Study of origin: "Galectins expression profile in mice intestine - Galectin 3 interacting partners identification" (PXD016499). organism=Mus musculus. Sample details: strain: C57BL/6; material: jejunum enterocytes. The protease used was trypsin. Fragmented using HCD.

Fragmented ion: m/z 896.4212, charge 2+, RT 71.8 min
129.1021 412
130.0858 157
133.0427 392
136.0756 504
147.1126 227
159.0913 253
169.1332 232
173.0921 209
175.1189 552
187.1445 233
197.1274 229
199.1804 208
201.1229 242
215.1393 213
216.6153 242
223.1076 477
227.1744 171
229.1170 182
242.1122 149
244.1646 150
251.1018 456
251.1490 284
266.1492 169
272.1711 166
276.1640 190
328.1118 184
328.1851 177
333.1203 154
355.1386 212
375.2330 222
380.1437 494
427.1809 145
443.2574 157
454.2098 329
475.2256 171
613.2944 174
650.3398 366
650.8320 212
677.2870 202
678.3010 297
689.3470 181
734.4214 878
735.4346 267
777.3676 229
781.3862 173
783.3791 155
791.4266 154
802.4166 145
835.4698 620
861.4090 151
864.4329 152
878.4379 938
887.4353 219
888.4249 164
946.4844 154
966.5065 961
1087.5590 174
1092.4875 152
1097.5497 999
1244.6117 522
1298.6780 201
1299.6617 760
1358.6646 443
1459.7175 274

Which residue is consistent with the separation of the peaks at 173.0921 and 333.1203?
Between the peaks lies a gap of 160.0282, matching cysteine (C) with carbamidomethylation, for which the residue mass is 160.0306.

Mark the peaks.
{"y(9)": 1097.5497, "y(8)": 966.5065, "y(6)": 734.4214, "y(7)": 835.4698, "y(1)": 175.1189, "y(10)": 1244.6117, "imm Y": 136.0756, "y(11)": 1358.6646, "imm C(cam)": 133.0427, "y(12)": 1459.7175, "y(3)": 375.2330, "b(2)": 173.0921, "y(2)": 276.1640, "b(3)": 333.1203}

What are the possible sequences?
{"TAC[Carbamidomethyl]TNFMMTPYVVTR": 0.90}